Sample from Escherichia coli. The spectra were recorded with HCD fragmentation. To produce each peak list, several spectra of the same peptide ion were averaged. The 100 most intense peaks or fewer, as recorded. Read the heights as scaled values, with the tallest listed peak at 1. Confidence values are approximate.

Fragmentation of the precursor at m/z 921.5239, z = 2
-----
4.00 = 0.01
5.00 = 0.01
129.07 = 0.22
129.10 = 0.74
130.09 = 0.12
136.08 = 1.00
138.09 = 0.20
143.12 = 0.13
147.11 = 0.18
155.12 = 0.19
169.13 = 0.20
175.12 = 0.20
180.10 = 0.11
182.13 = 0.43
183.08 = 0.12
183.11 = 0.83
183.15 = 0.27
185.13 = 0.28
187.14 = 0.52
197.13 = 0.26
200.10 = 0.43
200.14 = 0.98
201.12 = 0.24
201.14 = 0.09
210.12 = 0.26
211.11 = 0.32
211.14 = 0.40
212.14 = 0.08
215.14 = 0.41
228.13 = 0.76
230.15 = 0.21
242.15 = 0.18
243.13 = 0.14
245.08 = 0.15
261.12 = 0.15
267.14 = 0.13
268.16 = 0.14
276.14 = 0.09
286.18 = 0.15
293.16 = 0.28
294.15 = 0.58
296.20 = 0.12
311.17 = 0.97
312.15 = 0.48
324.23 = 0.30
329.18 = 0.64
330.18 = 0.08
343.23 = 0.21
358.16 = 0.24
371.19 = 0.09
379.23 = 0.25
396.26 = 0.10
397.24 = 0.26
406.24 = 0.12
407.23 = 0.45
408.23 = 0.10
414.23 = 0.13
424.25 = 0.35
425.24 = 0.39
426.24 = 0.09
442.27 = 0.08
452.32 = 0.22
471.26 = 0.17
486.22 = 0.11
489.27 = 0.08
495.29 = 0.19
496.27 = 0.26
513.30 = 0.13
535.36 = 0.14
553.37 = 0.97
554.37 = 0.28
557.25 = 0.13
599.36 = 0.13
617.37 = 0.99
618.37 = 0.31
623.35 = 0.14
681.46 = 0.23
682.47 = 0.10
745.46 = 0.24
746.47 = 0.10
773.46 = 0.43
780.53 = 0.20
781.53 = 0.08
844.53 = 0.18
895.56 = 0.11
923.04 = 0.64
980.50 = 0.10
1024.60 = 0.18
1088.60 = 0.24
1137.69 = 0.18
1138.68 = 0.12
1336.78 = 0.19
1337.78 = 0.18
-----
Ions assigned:
y1 +K: 147.11
y2 +M[Oxidation]: 294.15
y3 +L: 407.23
y5 +PL: 617.37
y6 +K: 745.46
y7 +V: 844.53
y9 +ED: 1088.60
b2 +QV: 228.13
b3 +T: 329.18
b4 +I: 442.27
b5 +A: 513.30
y1-H2O: 129.10
y1-NH3: 130.09
y2-CH4SO: 230.15
y2-H2O: 276.14
y3-CH4SO: 343.23
y5-CH4SO: 553.37
y6-CH4SO: 681.46
y7-CH4SO: 780.53
y8-CH4SO: 895.56
y9-CH4SO: 1024.60
y10-CH4SO: 1137.69
y12-CH4SO: 1336.78
b2-H2O: 210.12
b2-NH3: 211.11
b3-H2O: 311.17
b3-NH3: 312.15
b4-H2O: 424.25
b4-NH3: 425.24
b5-H2O: 495.29
b5-NH3: 496.27
b6-H2O: 623.35
b9-H2O: 980.50
a2: 200.14
int TIA-H2O: 268.16
int TIA: 286.18
int PLL: 324.23
int LED: 358.16
int QLE: 371.19
int TIAQ: 414.23
int KPLL: 452.32
int PLLM[Oxidation]: 471.26
int QLED: 486.22
a2 13C: 201.14
b3 13C: 330.18
y3 13C: 408.23
b4-NH3 13C: 426.24
y5-CH4SO 13C: 554.37
y5 13C: 618.37
y6-CH4SO 13C: 682.47
y6 13C: 746.47
y7-CH4SO 13C: 781.53
y10-CH4SO 13C: 1138.68
y12-CH4SO 13C: 1337.78
Candidate: QVTIAQLEDVKPLLM[Oxidation]K (prob. 99%)
Molecular formula: C82H144N20O25S
Theoretical neutral mass: 1841.0332 Da
Bond coverage: 11 of 15
From protein: High-affinity zinc uptake system protein ZnuA (znuA, P39172)